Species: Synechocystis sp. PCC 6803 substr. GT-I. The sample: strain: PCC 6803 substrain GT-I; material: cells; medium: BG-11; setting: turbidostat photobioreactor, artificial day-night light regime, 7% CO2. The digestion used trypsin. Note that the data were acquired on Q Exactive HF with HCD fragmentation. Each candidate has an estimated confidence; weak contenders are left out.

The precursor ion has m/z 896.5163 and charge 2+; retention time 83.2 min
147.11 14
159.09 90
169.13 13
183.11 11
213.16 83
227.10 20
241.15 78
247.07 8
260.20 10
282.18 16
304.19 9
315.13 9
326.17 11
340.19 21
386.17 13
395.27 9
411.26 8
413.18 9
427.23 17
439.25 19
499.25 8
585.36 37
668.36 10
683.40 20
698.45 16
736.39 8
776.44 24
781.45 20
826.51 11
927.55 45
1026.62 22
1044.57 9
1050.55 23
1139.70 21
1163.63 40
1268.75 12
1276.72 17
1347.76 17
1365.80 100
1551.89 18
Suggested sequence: (+26)-TIWPELVTQLPDLIK
Confidence: 0.65
Not ruled out: nothing close
Precursor neutral mass: 1791.018 Da
Annotation:
147.11 14 y1+
159.09 90 W immonium
169.13 13 ?
183.11 11 ?
213.16 83 a2+
227.10 20 internal-PE
241.15 78 b2+
247.07 8 ?
260.20 10 y2+
282.18 16 ?
304.19 9 ?
315.13 9 ?
326.17 11 internal-LPD
340.19 21 internal-PEL
386.17 13 ?
395.27 9 ?
411.26 8 ?
413.18 9 internal-WPE
427.23 17 b3+
439.25 19 internal-PELV
499.25 8 ?
585.36 37 y5+
668.36 10 internal-PELVTQ
683.40 20 y12++
698.45 16 y6+
736.39 8 ?
776.44 24 y13++
781.45 20 ?
826.51 11 y7+
927.55 45 y8+
1026.62 22 y9+
1044.57 9 ?
1050.55 23 ?
1139.70 21 y10+
1163.63 40 ?
1268.75 12 y11+
1276.72 17 ?
1347.76 17 ?
1365.80 100 y12+
1551.89 18 y13+